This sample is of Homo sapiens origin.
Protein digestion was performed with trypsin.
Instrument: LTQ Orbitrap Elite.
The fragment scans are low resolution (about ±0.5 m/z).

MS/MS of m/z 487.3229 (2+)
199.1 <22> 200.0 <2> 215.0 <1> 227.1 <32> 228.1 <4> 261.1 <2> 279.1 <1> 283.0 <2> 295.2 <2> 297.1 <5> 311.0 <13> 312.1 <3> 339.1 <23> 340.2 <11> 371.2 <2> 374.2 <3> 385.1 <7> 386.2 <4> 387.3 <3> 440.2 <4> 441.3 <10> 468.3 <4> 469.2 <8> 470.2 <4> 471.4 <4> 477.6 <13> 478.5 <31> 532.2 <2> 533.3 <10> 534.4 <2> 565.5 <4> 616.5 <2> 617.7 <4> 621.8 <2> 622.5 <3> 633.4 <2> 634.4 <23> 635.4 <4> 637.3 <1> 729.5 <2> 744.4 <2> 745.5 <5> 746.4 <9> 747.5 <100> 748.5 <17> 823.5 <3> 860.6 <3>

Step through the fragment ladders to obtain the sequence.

At charge 2+, a precursor m/z of 487.3229 gives a neutral mass of 972.631 Da.

Reading from the C-terminal end, the y series starts at water plus a proton (19.018):
y ion 533.3: +514.3 = a stretch of undetermined residues
y ion 634.4: +101.1 = T
y ion 747.5: +113.1 = L/I
y ion 860.6: +113.1 = L/I
The last y ion falls 113.0 short of MH+, which corresponds to L/I

In the b series, reading runs from the N-terminus and begins at a proton (1.007):
b2 227.1: +226.1 = tentatively E + P, or L/I + L/I, order unknown
b4 441.3: +214.2 = tentatively D + V, or L/I + T, order unknown
b ion 823.5: +382.2 = a stretch of undetermined residues
Delta (MH+ - H2O - last b): 132.1 = a stretch of undetermined residues

Together the steps give LLLT{382.2}{132.1}, with each open stretch written as its mass. L = Leu or Ile.

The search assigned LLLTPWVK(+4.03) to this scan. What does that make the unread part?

Gap 382.2 -> PWV (382.200)
Gap 132.1 -> K(+4.03) (132.120)
The peptide's calculated mass is 972.631 Da.

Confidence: 99%
Peak identities:
mz,ion
199.1,a2
227.1,b2
374.2,y6 2+
441.3,b4
478.5,parent-H2O 2+
533.3,y4
534.4,y4 isotope
634.4,y5
635.4,y5 isotope
729.5,y6-H2O
747.5,y6
748.5,y6 isotope
823.5,b7
860.6,y7